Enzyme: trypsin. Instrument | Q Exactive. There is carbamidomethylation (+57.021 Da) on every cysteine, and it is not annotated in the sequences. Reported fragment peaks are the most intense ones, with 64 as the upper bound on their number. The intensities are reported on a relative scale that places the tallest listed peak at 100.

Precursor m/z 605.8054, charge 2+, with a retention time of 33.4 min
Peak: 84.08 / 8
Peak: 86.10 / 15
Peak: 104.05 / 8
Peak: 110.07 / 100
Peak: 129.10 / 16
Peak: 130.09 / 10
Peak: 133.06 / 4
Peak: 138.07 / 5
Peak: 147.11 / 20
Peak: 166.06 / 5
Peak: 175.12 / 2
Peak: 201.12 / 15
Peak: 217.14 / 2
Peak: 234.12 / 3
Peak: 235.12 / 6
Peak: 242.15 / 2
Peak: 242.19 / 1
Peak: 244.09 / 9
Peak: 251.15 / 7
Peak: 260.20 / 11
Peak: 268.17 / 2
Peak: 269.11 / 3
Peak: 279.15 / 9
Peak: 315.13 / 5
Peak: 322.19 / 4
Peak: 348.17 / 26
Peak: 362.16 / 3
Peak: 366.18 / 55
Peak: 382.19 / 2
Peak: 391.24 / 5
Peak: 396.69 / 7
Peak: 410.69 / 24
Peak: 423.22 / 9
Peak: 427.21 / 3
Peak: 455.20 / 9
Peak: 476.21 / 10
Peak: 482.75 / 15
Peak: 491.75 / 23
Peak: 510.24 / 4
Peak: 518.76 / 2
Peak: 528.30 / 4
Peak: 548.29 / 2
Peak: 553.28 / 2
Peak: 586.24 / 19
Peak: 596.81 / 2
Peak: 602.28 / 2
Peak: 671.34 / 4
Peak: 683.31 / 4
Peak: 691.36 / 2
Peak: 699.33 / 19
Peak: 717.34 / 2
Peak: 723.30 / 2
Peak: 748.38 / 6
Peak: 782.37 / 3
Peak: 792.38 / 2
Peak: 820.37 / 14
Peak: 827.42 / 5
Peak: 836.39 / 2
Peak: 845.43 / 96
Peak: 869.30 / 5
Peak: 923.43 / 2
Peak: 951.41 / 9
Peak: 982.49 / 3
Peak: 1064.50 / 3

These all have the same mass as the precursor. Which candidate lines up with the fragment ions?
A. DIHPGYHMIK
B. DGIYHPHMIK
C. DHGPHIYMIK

Chosen: A (DIHPGYHMIK). Matched ions (b and y): 18 for A, 11 for B and 9 for C.

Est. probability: 0.99
Annotation:
mz,ion
110.07,imm. H
845.43,y7
366.18,b3
348.17,b3-H2O
410.69,b7^2
491.75,y8^2
147.11,y1
586.24,int. PGYHM
699.33,int. PGYHMI
129.10,y1-H2O
201.12,a2
86.10,imm. L/I
820.37,b7
260.20,y2
476.21,b8^2
130.09,y1-NH3
951.41,b8
455.20,int. HPGY
423.22,y7^2
104.05,imm. M
84.08,imm. K-NH3
251.15,int. IH
748.38,y6
235.12,int. HP
391.24,y3
528.30,y4
683.31,b6
269.11,int. HM
982.49,y8
1064.50,b9
596.81,parent-H2O^2
792.38,a7
923.43,a8
382.19,int. HMI
691.36,y5
548.29,y9^2
242.19,y2-H2O